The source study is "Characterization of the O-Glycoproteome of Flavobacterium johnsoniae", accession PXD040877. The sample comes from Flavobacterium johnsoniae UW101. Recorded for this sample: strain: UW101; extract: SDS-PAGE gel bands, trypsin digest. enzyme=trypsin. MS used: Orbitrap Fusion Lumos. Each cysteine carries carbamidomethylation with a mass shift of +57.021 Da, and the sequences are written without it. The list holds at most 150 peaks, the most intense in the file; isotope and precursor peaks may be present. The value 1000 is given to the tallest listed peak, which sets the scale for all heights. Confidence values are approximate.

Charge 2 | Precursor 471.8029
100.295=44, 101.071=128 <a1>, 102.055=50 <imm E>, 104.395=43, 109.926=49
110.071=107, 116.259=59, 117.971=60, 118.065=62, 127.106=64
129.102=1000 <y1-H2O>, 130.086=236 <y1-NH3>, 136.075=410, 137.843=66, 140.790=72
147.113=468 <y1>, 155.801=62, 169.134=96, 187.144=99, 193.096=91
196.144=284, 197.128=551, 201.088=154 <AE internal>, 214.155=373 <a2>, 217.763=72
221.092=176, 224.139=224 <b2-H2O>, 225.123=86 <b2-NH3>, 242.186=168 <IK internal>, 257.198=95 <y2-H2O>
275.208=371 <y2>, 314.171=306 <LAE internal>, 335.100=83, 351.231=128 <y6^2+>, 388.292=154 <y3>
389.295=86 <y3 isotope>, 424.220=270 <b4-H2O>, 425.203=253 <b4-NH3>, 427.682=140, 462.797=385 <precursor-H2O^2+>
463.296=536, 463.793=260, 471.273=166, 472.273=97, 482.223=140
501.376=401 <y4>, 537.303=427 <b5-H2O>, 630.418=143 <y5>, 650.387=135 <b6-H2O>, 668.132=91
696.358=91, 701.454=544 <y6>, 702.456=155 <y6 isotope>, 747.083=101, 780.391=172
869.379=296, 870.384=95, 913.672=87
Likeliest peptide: QLAELIKK
Est. probability: 50%
Close rivals: QIAELLKK (50%)